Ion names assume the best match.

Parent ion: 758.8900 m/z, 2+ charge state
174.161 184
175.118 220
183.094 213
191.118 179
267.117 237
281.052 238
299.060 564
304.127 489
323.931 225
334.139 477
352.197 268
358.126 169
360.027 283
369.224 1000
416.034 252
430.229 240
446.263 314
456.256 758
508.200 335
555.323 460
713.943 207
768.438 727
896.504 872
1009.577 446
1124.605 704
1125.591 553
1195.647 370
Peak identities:
y1: 175.118
y3: 369.224
y4: 456.256
y5: 555.323
y7: 768.438
y8: 896.504
y9: 1009.577
y10: 1124.605
y11: 1195.647
b5: 508.200
y3-NH3: 352.197
b3-H2O: 304.127
int(FAD): 334.139
Candidate: SSFADIQNVVSPPR
Estimated probability: 0.99
Modified residues: none
Molecular formula: C66H105N19O22
Calculated monoisotopic mass: 1515.7682 Da
Intensity explained: 65%
Bonds covered: 9 of 13
Order not fixed by the main ion series: S1-F3, N8-V9

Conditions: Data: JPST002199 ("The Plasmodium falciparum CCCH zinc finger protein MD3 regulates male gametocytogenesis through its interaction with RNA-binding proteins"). Digestion was done with trypsin. Peptides were fragmented with HCD.